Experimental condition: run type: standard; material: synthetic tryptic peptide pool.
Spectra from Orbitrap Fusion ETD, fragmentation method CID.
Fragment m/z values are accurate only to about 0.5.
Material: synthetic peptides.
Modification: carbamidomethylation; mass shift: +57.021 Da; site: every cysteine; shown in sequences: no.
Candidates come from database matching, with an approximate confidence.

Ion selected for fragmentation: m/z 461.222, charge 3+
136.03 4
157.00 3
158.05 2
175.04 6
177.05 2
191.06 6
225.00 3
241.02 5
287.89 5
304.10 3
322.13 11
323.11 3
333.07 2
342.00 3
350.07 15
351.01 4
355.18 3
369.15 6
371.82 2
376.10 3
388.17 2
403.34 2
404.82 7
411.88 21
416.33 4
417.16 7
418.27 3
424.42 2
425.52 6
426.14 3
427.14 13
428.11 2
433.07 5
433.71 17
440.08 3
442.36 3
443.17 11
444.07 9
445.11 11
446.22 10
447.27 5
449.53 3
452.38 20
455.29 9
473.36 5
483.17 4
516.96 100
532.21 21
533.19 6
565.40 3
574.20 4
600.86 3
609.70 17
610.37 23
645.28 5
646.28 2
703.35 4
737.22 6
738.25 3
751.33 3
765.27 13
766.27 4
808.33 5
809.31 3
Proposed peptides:
- YWSHYIDIER	high, 99%
Chemical formula: C65H88N16O18; Bond coverage: 8 of 9; Observed mass: 1380.644 Da
Fragment ions: 157.00 y1-H2O, 175.04 y1, 304.10 y2, 322.13 a2, 350.07 b2, 351.01 b2 M+1, 369.15 b5++, 417.16 y3, 455.29 precursor-H2O+++, 483.17 b7++, 516.96 y8++, 532.21 y4, 533.19 y4 M+1, 574.20 b4, 609.70 y9++, 645.28 y5, 646.28 y5 M+1, 737.22 b5, 738.25 b5 M+1, 808.33 y6, 809.31 y6 M+1